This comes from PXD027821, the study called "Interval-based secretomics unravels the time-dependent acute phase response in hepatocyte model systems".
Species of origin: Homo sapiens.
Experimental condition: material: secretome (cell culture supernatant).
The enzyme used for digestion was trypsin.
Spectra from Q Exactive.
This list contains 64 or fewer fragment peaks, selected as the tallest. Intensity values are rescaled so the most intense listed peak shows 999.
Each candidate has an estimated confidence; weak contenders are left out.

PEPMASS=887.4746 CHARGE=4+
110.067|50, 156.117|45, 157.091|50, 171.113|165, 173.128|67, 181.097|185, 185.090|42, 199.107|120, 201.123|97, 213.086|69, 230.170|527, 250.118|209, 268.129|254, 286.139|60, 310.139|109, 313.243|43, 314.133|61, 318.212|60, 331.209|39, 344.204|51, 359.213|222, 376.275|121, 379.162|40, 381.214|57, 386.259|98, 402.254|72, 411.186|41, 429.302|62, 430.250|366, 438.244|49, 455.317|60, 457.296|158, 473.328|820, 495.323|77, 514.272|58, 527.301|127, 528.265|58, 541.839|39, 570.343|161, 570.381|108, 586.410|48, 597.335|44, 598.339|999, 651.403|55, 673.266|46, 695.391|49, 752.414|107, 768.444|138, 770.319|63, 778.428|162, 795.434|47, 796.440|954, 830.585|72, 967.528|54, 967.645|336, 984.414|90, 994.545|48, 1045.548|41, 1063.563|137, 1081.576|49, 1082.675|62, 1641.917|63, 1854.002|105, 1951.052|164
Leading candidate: [+229.1629]-EAPAPTPTSLEVSSPPDTTEEVDHK[+229.1629]PK[+229.1629]
Chance of being right: 0.99
Modifications: a TMT 6/10/11-plex tag on the N-terminus, a TMT 6/10/11-plex tag on K25 and a TMT 6/10/11-plex tag on K27 | Molecular formula: C147[13C]12H255N34[15N]3O53 | Calculated mass: 3545.8710 Da | Precursor mass error: -0.5 ppm | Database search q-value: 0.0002 | Protein match: Na(+)/H(+) exchange regulatory cofactor NHE-RF3 (PDZK1, Q5T2W1) | Position in protein: 351-377 | Precursor neutral mass: 3545.869 Da
Labelled peaks:
mz,ion
171.113,PT-28 internal
173.128,SL-28 internal
181.097,PT-18 internal
185.090,SP internal
199.107,PT internal
201.123,SL internal
213.086,PD internal
230.170,intact tag
268.129,PTS-18 internal
286.139,PTS internal
310.139,PPD internal
314.133,PDT internal
359.213,b1
376.275,y1
402.254,a2
411.186,PPDT internal
430.250,b2
455.317,y2-18
473.328,y2
495.323,HK[+229.1629] internal
527.301,b3
528.265,PTSLE internal
541.839,y5^2
570.343,a4
598.339,b4
673.266,PDTTEE internal
695.391,b5
768.444,a6
778.428,b6-18
796.440,b6
830.585,y3
967.645,y4
994.545,b8
1063.563,y26^3
1081.576,b9
1082.675,y5
1641.917,y10
1854.002,y12
1951.052,y13